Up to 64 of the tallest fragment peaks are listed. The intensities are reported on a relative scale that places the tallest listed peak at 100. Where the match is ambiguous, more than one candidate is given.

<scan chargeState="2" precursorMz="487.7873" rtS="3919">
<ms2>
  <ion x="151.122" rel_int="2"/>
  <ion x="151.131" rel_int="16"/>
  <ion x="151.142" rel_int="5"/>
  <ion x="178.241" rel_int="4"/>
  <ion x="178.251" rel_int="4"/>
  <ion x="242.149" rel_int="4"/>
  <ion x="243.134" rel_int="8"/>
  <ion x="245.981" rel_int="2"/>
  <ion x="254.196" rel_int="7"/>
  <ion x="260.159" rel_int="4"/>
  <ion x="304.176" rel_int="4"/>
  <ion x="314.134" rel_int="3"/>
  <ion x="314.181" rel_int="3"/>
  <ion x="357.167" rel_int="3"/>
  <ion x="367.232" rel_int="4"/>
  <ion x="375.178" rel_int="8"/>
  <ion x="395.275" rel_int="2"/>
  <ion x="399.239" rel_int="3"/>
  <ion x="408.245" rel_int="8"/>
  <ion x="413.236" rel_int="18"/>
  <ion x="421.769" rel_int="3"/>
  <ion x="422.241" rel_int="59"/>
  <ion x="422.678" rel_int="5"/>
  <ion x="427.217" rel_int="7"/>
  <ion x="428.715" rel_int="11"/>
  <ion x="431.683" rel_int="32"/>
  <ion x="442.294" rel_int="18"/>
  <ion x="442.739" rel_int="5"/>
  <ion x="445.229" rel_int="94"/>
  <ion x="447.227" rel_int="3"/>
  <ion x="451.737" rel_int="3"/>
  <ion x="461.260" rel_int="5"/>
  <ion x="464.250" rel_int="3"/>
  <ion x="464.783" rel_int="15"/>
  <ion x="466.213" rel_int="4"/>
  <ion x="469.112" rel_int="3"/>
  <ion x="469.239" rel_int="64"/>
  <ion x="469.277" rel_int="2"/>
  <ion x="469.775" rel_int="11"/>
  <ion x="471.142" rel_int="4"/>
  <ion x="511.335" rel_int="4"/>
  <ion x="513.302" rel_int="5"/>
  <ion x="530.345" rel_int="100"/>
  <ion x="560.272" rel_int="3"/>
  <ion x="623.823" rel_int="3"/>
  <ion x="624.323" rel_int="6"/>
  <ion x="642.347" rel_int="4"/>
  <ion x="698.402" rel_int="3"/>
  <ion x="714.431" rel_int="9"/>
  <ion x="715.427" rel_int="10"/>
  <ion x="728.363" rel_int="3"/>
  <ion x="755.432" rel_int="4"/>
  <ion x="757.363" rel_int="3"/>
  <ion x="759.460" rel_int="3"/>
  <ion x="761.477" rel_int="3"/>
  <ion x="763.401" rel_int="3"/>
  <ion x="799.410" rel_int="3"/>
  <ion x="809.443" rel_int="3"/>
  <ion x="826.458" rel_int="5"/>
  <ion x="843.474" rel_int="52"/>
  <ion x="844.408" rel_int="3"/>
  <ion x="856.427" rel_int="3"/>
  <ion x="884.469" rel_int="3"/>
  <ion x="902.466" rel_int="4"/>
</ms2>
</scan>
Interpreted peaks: {"445.23": "y4", "304.18": "b2 +FR", "530.35": "b4 +LL", "714.43": "b6 +PS", "843.47": "b7 +E", "422.24": "b7^2", "243.13": "y2-18", "427.22": "y4-18", "413.24": "b7-18^2", "314.13": "PSE internal"}
Putative peptide: FRLLPSEL, probability 0.99
Mods: none
Elemental formula: C46H75N11O12
Precursor mass error: +0.4 ppm
Share of listed intensity explained: 50%
Organism: Homo sapiens
Neutral mass: 973.560 Da

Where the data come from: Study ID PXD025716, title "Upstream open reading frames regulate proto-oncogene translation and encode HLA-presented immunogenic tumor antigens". The sample is from Homo sapiens. Conditions of this sample: material: CD34-enriched hematopoietic progenitor cells from mobilized blood; clinical group: benign (no hematological malignancy); extract: HLA class I peptides (W6/32 immunoaffinity); method: nano-LC-MS/MS, Orbitrap Fusion Lumos, CID, positive. Protease: none. Fragmentation mode: CID.